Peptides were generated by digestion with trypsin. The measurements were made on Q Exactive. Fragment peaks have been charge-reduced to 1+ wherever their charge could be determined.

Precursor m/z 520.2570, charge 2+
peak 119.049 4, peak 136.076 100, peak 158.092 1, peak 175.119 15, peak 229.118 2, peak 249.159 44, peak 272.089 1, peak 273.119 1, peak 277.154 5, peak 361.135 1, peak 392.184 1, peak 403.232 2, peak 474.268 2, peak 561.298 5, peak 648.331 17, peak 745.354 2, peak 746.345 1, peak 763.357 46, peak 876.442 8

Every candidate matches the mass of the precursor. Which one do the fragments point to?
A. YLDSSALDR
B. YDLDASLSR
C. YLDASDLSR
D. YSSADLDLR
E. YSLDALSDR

Option A: YLDSSALDR. A count of matched b and y ions gives 9 for A, 4 for B, 6 for C, 3 for D and 3 for E.

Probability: 0.99
Interpreted peaks: 136.076 [Y immonium]; 158.092 [y1-NH3]; 175.119 [y1]; 229.118 [LD internal]; 249.159 [a2]; 273.119 [y2-NH3]; 277.154 [b2]; 361.135 [DSSA internal]; 392.184 [b3]; 403.232 [y3]; 474.268 [y4]; 561.298 [y5]; 648.331 [y6]; 745.354 [y7-H2O]; 763.357 [y7]; 876.442 [y8]